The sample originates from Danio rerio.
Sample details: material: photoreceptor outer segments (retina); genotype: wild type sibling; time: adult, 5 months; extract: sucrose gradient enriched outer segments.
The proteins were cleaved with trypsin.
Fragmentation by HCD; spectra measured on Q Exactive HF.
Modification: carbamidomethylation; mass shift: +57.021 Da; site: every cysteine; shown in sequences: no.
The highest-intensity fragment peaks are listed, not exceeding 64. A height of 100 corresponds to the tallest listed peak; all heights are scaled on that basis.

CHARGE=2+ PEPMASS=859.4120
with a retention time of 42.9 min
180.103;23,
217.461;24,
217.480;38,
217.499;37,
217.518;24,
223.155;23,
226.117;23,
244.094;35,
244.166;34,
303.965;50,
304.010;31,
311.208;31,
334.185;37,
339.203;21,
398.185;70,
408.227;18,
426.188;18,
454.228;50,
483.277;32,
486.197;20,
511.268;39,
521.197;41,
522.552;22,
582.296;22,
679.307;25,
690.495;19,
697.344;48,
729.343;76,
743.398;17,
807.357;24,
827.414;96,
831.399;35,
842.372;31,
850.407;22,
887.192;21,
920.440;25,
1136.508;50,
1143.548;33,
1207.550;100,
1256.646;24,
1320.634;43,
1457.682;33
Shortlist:
#1 LM[Oxidation]HLADTIEEGTM[Oxidation]PK, probability 99%
PTMs: oxidation on M2 and oxidation on M13; Cleavages seen: 8 of 14; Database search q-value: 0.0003; From protein: Guanine nucleotide-binding protein (G protein), alpha transducing activity polypeptide 1 (gnat1, Q90WX6); Organism: Danio rerio; Residues the ladder does not order: L1-M2, E9-M13, P14-K15
Annotated peaks:
180.103;23 <unassigned>,
217.461;24 <unassigned>,
217.480;38 <unassigned>,
217.499;37 <unassigned>,
217.518;24 <unassigned>,
223.155;23 <unassigned>,
226.117;23 <unassigned>,
244.094;35 <unassigned>,
244.166;34 <y2>,
303.965;50 <unassigned>,
304.010;31 <unassigned>,
311.208;31 <unassigned>,
334.185;37 <b3-CH4SO>,
339.203;21 <unassigned>,
398.185;70 <b3>,
408.227;18 <unassigned>,
426.188;18 <unassigned>,
454.228;50 <unassigned>,
483.277;32 <a4>,
486.197;20 <unassigned>,
511.268;39 <b4>,
521.197;41 <unassigned>,
522.552;22 <unassigned>,
582.296;22 <b5>,
679.307;25 <unassigned>,
690.495;19 <unassigned>,
697.344;48 <b6>,
729.343;76 <y13^2>,
743.398;17 <unassigned>,
807.357;24 <y7>,
827.414;96 <prec-CH4SO^2>,
831.399;35 <unassigned>,
842.372;31 <unassigned>,
850.407;22 <prec-H2O^2>,
887.192;21 <unassigned>,
920.440;25 <y8>,
1136.508;50 <y10>,
1143.548;33 <y11-CH4SO>,
1207.550;100 <y11>,
1256.646;24 <unassigned>,
1320.634;43 <y12>,
1457.682;33 <y13>